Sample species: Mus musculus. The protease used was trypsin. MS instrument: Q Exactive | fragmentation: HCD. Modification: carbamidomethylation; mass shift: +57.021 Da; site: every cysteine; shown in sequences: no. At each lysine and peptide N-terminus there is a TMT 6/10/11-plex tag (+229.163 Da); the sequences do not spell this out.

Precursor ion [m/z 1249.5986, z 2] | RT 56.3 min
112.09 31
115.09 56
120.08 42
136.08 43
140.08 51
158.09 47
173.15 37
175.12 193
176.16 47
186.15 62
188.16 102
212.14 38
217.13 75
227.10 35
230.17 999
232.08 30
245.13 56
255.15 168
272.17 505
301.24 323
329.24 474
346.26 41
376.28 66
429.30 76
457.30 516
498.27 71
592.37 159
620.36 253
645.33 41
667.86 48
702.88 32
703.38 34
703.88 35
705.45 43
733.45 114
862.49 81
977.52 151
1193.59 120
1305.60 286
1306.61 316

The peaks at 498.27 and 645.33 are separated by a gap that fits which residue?
The step is 147.06; phenylalanine (F) has residue mass 147.07 and matches it.

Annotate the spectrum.
ion	m/z
immonium R-17	112.09
immonium F	120.08
immonium Y	136.08
y1-17	158.09
y1	175.12
int(PF-28)	217.13
int(PE)	227.10
tag ion	230.17
int(AC)	232.08
int(PF)	245.13
y2-17	255.15
y2	272.17
a1	301.24
b1	329.24
a2	429.30
b2	457.30
y4	498.27
a3	592.37
b3	620.36
y5	645.33
a4	705.45
b4	733.45
b5	862.49
b6	977.52
b8	1193.59
y11	1305.60
y11 iso1	1306.61

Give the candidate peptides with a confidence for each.
* VQYLEDTDPFACANFPEPR | 0.99